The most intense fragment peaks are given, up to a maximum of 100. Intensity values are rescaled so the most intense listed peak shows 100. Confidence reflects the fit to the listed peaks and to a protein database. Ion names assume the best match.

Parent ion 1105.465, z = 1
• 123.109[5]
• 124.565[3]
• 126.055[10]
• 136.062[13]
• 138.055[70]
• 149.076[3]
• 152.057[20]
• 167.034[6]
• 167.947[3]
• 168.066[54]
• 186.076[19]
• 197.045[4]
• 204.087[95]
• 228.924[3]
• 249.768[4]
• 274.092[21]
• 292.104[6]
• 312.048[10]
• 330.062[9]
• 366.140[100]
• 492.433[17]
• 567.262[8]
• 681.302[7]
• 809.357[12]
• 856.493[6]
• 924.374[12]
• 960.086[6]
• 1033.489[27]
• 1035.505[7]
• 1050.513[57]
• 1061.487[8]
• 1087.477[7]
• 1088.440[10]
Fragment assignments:
ion	m/z
b5	567.262
b6	681.302
b7	809.357
b8	924.374
parent-17	1088.440
Interpretation: YAGQFNQDY - 0.90
Modified residues: none | Calculated monoisotopic mass: 1104.4512 Da | Share of listed intensity explained: 8% | Neutral mass: 1104.458 Da | Order taken from the database: Y1-F5

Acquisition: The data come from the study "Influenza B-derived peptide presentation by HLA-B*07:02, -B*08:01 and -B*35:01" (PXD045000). The sample material stems from Homo sapiens. The sample: strain: C1R.B*35:01; material: B-lymphoblastoid cells; genotype: transfected with HLA-B*35:01; treatment: uninfected; extract: HLA class I peptides immunopurified with W6/32 antibody; fraction: pool 2. Data were acquired on peptides that had not been treated with a protease. Note that the instrument was Q Exactive.